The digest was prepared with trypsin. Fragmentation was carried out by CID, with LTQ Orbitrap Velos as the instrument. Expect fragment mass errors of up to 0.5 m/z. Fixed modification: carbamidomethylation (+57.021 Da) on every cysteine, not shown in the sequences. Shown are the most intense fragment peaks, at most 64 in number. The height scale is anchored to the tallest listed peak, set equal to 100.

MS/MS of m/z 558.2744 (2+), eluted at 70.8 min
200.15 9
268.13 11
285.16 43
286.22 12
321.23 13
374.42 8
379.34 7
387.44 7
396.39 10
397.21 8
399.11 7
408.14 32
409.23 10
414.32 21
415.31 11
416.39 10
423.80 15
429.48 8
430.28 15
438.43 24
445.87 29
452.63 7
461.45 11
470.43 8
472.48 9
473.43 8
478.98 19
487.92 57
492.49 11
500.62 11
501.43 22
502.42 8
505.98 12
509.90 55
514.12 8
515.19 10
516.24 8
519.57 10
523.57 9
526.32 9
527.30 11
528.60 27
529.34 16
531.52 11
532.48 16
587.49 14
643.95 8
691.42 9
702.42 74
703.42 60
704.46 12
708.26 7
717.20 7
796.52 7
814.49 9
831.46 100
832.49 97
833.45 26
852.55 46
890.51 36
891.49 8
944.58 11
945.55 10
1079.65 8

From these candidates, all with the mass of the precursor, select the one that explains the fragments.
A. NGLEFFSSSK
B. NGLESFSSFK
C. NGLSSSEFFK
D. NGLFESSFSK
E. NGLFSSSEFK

The answer is A, NGLEFFSSSK.

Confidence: 0.99
Fragment assignments: 268.13: b3-NH3, 285.16: b3, 321.23: y3, 408.14: y4, 409.23: y4 13C, 414.32: b4, 501.43: y9++, 691.42: b6-NH3, 702.42: y6, 708.26: b6, 831.46: y7, 944.58: y8